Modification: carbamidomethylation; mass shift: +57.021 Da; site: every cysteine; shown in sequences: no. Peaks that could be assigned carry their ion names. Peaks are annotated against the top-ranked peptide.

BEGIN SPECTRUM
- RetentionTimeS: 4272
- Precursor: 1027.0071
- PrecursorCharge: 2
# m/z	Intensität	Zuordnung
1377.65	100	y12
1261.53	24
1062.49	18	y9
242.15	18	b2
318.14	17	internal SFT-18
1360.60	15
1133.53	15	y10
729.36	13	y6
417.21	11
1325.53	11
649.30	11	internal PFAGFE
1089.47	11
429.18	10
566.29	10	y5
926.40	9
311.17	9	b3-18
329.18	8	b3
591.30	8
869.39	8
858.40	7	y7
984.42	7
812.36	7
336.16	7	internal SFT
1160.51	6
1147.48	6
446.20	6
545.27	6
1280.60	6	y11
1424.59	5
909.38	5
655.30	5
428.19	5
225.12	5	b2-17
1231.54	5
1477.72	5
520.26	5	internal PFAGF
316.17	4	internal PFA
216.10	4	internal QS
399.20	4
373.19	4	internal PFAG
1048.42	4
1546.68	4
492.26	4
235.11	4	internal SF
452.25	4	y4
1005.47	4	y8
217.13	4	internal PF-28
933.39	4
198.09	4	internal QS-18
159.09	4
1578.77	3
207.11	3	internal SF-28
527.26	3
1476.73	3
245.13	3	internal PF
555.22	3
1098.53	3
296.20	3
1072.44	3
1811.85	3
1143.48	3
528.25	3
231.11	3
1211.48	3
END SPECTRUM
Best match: IQSFTVPFAGFEYNYAAK
Assignment confidence: confident
Other contenders: none close
Molecular formula: C99H137N21O27; Calculated mass: 2051.9993 Da; Precursor error: +0.2 ppm; Bonds covered: 11 of 17; Protein match: Glucose-6-phosphate isomerase (pgi, A0A0B7H033); Precursor neutral mass: 2052.000 Da; Stretches of unproven order: I1-Q2, F4-V6, Y15-K18
Likely also present: DSAGNWVNYDYDWM(+15.99)FR [z=2] - y4 at 655.30 | y6 at 933.39 | y7 at 1048.42 | y8 at 1211.48 | y9 at 1325.53 | y10 at 1424.59

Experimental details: The sample: organism: Treponema phagedenis; material: cell pellet. Proteolytic enzyme: trypsin. The experiment used Q Exactive as its mass spectrometer.